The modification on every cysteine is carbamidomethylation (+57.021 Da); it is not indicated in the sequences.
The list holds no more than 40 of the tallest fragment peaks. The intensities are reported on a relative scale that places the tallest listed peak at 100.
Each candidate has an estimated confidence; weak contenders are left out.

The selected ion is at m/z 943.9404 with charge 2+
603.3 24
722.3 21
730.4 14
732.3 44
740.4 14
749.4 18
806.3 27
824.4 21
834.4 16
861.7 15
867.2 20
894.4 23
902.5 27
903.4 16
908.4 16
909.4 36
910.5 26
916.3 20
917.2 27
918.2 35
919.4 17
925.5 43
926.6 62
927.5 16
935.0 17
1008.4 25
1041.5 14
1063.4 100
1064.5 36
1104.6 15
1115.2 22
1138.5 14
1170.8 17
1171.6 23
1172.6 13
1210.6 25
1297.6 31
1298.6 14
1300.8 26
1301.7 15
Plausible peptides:
  GSGFAGLSFPGCPETFQK - probable, 90%
Modified residues: only the fixed ones
Calculated mass: 1885.8669 Da
Share of listed intensity explained: 41%
Backbone bonds with an ion: 5 of 17
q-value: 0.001
Peptide ends: one end was not made by the enzyme
Marked peaks: y6-NH3+ 732.3 | y6+ 749.4 | b9-H2O+ 806.3 | b9+ 824.4 | y7+ 909.4 | y7+ 13C 910.5 | precursor-H2O++ 935.0 | y9+ 1063.4 | y9+ 13C 1064.5 | b12+ 1138.5 | y10+ 1210.6 | y11+ 1297.6 | y11+ 13C 1298.6

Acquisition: The protein sample was treated with trypsin for digestion. Ion dissociation was performed by CID. Low-resolution MS/MS; allow 0.5 m/z on fragment masses.